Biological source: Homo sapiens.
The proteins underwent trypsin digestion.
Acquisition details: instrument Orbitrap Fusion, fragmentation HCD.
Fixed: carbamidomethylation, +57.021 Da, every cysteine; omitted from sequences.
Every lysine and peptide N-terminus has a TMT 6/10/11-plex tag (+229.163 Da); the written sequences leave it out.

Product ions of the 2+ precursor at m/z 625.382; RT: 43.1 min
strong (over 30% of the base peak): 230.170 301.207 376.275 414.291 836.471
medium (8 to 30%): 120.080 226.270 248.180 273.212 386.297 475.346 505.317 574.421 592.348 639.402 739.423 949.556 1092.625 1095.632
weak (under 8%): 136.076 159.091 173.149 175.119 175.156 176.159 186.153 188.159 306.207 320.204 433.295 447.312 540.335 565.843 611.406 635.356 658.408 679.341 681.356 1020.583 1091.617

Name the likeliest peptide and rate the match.
  ALPFSEK - 99%

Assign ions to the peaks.
imm(F) (120.080), intact tag (230.170), a1 (273.212), b1 (301.207), y1 (376.275), a2 (386.297), b2 (414.291), y2 (505.317), y3 (592.348), b4 (658.408), y4 (739.423), y5 (836.471), y6 (949.556)

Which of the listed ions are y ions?
y1, y2, y3, y4, y5 and y6.